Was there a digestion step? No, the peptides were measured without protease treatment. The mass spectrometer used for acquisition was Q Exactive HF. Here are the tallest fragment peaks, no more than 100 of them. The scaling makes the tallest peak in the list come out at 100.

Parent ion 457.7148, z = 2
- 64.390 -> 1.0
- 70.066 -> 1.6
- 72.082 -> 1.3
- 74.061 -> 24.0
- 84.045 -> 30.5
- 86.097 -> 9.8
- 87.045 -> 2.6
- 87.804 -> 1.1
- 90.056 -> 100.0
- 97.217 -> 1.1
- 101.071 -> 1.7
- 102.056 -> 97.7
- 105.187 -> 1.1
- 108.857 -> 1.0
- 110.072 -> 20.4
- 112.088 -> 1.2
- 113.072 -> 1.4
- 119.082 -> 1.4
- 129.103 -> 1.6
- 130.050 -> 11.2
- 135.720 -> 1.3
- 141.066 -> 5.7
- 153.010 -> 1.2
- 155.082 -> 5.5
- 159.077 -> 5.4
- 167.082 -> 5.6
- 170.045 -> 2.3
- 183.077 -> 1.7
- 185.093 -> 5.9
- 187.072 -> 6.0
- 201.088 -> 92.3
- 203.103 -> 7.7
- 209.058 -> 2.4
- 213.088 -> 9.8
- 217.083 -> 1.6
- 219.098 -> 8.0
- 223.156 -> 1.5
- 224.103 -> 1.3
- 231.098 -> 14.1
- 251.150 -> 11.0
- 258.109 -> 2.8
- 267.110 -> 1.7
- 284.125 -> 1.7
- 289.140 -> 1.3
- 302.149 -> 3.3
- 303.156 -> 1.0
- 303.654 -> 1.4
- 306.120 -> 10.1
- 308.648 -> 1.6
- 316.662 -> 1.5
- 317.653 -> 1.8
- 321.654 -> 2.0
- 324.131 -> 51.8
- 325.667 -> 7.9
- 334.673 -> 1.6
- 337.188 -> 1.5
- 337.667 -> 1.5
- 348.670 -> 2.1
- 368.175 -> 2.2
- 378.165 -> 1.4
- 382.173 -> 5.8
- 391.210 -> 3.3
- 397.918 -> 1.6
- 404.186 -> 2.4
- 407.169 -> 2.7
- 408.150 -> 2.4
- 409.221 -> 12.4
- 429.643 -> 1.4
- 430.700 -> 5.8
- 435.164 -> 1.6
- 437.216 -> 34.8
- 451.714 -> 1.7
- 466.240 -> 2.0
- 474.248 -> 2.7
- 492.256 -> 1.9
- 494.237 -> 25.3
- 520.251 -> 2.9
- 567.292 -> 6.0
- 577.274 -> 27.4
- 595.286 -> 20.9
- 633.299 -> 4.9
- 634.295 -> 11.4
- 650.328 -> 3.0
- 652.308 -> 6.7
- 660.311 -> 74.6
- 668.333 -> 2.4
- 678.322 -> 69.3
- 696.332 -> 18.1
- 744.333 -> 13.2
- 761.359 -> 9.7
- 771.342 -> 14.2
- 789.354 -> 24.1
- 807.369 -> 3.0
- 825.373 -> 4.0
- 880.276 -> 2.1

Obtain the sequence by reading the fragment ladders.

Converting the precursor at m/z 457.7148 (2+) to neutral mass gives 913.415 Da.

b fragments, read from the N-terminus, starting with one proton (1.007):
b(n) 187.072: +186.065 = a gap (could be W, or A + D, or E + G, in either order)
b(n) 324.131: +137.059 = H
b(n) 437.216: +113.085 = L/I
b(n) 494.237: +57.021 = G
b(n) 595.286: +101.049 = T
b(n) 696.332: +101.046 = T
b(n) 825.373: +129.041 = E
From the last b ion to the whole peptide (MH+ - H2O): 71.04 = A

Sequence with mass gaps: {186.065}HLGTTEA. Mass does not tell L from I, so L stands for either.

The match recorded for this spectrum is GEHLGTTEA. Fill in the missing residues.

186.065 Da is GE, whose residues add up to 186.064.
Total: 913.414 Da calculated, 913.415 Da from the precursor.

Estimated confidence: 0.99
Peaks accounted for: T immonium at 74.061, E-H2O immonium at 84.045, L/I immonium at 86.097, y1 at 90.056, E immonium at 102.056, H immonium at 110.072, a2 at 159.077, int TT-H2O at 185.093, b2 at 187.072, y2-H2O at 201.088, int TT at 203.103, int TE-H2O at 213.088, y2 at 219.098, int HL-CO at 223.156, int TE at 231.098, int HL at 251.150, int EH at 267.110, b6-H2O(2+) at 289.140, b3-H2O at 306.120, b3 at 324.131, b7(2+) at 348.670, b8-H2O(2+) at 404.186, a4 at 409.221, b4 at 437.216, a5 at 466.240, b5 at 494.237, a6 at 567.292, b6-H2O at 577.274, b6 at 595.286, b7-H2O at 678.322, b7 at 696.332, b8-H2O at 807.369, b8 at 825.373